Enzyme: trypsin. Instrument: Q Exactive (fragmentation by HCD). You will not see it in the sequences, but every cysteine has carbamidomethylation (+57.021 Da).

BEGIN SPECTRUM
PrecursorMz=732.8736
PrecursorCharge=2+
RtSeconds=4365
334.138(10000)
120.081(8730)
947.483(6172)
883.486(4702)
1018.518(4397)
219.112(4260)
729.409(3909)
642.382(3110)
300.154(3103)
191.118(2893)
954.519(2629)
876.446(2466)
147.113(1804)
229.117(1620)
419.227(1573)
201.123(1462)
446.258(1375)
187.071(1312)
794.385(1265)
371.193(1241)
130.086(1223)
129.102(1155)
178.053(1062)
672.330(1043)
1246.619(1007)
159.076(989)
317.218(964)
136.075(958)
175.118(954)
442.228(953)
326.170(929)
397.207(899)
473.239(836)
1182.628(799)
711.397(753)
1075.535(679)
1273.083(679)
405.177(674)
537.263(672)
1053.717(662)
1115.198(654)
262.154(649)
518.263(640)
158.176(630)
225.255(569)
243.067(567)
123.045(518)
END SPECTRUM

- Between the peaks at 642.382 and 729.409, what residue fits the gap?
  The observed gap, 87.027, agrees with the residue mass of serine (S), 87.032.

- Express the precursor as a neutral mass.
  1463.733 Da, the result of (m/z minus 1.00728) times 2.

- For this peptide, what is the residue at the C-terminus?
  Lysine, written K.

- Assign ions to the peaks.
  y1 147.113 | y4 446.258 | y6 642.382 | y7 729.409 | y8 876.446 | y9 947.483 | y10 1018.518 | y12 1246.619 | b2 219.112 | b3 334.138 | b5 518.263 | y1-H2O 129.102 | y1-NH3 130.086 | y7-H2O 711.397 | y9-CH4SO 883.486 | y10-CH4SO 954.519 | y12-CH4SO 1182.628 | b7-CH4SO 672.330 | a2 191.118 | AD-CO internal 159.076 | AD internal 187.071 | DL-CO internal 201.123 | DL internal 229.117 | ADL internal 300.154 | ADLA internal 371.193 | immonium F 120.081

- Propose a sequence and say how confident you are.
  {"FADLAAM[Oxidation]SPVDAIK": "almost certain, 99%"}